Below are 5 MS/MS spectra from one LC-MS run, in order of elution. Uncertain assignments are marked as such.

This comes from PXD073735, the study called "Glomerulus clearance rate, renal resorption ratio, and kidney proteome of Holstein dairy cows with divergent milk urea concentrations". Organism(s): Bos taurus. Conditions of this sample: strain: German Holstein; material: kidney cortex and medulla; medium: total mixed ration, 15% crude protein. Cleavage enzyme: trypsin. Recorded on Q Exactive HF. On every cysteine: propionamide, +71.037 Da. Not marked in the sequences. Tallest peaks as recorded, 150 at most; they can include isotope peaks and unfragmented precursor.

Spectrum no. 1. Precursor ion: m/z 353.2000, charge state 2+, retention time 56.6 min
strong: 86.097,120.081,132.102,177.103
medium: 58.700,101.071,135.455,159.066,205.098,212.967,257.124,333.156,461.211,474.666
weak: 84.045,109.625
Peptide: none found

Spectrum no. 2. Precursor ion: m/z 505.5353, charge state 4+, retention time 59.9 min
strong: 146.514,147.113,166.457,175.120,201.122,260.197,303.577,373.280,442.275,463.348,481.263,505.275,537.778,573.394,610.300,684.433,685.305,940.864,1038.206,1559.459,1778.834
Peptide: IKKPTFMDEEVQSILIK
Assignment confidence: good
Modifications: none; Molecular formula: C92H155N21O27S; Backbone bonds with an ion: 6 of 16; Source protein: Small ribosomal subunit protein mS22 (MRPS22, P82649)
Ion assignments: y1 (147.113); y2 (260.197); y3 (373.280); y5 (573.394); b8(2+) (481.263); b10(2+) (610.300); y6-NH3 (684.433); SI internal (201.122)

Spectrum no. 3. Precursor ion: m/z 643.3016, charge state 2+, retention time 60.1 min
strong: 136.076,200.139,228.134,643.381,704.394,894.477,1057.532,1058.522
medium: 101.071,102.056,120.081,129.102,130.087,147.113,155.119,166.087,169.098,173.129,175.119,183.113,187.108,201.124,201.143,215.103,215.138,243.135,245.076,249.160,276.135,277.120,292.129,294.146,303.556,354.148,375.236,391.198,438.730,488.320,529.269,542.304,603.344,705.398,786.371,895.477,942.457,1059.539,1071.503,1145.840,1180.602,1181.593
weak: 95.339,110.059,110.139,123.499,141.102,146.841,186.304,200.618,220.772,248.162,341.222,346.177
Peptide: VDEGVDEFFTK
Assignment confidence: good
Modifications: none; Molecular formula: C58H84N12O21; Backbone bonds with an ion: 6 of 10; Source protein: Capping protein regulator and myosin 1 linker 1 (CARMIL1, A0AAA9SUW9)
Ion assignments: y1 (147.113); y2 (248.162); y4 (542.304); y6 (786.371); y8 (942.457); y9 (1071.503); b2 (215.103); y1-H2O (129.102); y1-NH3 (130.087); a2 (187.108); imm E (102.056); imm F (120.081)

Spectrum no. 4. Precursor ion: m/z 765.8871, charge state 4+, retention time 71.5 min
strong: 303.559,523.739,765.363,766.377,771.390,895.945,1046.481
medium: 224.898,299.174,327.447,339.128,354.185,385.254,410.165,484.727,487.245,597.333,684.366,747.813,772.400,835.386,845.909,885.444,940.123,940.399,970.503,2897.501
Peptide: no confident match

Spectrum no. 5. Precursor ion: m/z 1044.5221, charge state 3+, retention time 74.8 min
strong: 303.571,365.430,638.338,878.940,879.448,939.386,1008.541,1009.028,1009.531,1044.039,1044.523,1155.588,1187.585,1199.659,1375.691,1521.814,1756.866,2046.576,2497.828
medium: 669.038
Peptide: no peptide assigned